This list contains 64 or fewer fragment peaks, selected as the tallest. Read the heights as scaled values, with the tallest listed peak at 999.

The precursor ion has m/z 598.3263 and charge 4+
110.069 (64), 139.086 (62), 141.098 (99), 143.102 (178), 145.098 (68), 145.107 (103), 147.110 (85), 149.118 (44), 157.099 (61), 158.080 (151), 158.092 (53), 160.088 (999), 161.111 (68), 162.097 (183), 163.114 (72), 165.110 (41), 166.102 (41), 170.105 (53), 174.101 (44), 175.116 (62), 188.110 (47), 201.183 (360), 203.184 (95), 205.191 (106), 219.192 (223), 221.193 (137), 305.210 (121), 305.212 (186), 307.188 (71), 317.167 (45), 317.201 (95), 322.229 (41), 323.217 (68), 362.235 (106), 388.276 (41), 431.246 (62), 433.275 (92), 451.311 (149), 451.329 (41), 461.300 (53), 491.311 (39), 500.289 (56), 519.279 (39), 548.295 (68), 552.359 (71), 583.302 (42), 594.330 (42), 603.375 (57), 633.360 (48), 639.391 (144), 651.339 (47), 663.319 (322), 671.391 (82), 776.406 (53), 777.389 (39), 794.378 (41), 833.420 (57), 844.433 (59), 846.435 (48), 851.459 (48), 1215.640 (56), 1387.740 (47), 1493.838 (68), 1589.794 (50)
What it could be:
#1 [iTRAQ8plex]-QDDLGK[iTRAQ8plex]GGNEESTK[iTRAQ8plex] | 0.99
Monoisotopic mass: 2389.2853 Da; Mass error: -3.9 ppm; Explained intensity: 18%; Backbone bonds with an ion: 9 of 13; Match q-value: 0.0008; Protein's organism: Mus musculus; Neutral mass: 2389.276 Da; Order taken from the database: G7-E11
Fragment matches:
- 305.210: tag ion
- 433.275: b1
- 451.311: y1
- 548.295: b2
- 552.359: y2
- 633.360: b6++
- 639.391: y3
- 663.319: b3
- 776.406: b4
- 833.420: b5

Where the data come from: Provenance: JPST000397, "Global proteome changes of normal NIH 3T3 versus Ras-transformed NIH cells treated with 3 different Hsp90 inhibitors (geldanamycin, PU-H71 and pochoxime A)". The sample was sourced from Mus musculus. Sample conditions: material: cultured fibroblast cells; time: 24 h treatment; medium: DMEM with 10% fetal bovine serum; mixed in run: normal NIH-3T3 and Ras-transformed NIH-3T3 cells treated with vehicle (DMSO), geldanamycin, PU-H71 or pochoxime A. The enzyme used for digestion was trypsin. The experiment used TripleTOF 5600 as its mass spectrometer.